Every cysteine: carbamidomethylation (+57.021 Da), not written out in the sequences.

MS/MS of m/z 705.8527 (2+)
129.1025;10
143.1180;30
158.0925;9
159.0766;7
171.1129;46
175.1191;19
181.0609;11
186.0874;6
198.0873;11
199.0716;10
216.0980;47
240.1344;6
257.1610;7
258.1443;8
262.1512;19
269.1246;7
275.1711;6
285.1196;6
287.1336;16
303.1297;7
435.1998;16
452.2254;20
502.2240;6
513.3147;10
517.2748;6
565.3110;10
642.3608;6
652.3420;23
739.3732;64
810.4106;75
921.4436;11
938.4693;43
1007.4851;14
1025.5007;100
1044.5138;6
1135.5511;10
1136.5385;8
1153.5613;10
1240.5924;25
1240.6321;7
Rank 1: VASQSQASSLW[Trp->Kynurenin]SR
Certainty: probable, 90%
PTMs: oxidation to kynurenine on W11
Chemical formula: C58H95N19O22
Error: +0.7 ppm
Bonds covered: 11 of 12
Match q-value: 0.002
Protein: Growth hormone-inducible transmembrane protein-like (LOC118272991, A0A2H1X165)
Protein positions: 46-58
Neutral mass: 1409.691 Da
Interpreted peaks: a(2) 143.1180, y(1)-NH3 158.0925, AS internal 159.0766, b(2) 171.1129, y(1) 175.1191, SQ-H2O internal 198.0873, SQ internal 216.0980, b(3)-H2O 240.1344, b(3) 258.1443, y(2) 262.1512, ASQ-H2O internal 269.1246, SQS-H2O internal 285.1196, ASQ internal 287.1336, SQS internal 303.1297, y(3)-NH3 435.1998, y(3) 452.2254, y(4) 565.3110, y(5) 652.3420, y(6) 739.3732, y(7) 810.4106, y(8)-NH3 921.4436, y(8) 938.4693, y(9)-H2O 1007.4851, y(9) 1025.5007, y(10)-H2O 1135.5511, y(10)-NH3 1136.5385, y(10) 1153.5613, y(11) 1240.5924

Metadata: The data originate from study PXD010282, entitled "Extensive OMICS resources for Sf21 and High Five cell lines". Organisms in this study: Spodoptera frugiperda and Trichoplusia ni. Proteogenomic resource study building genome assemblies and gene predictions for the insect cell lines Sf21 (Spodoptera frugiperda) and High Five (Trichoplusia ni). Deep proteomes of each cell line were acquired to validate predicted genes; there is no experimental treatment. Recorded for this sample: strain: Sf21; material: cells; extract: tryptic peptides, high pH reversed-phase prefractionated; method: MaxQuant Andromeda peak list, HCD FTMS. The sample was digested using trypsin. Fragment peaks have been charge-reduced to 1+ wherever their charge could be determined.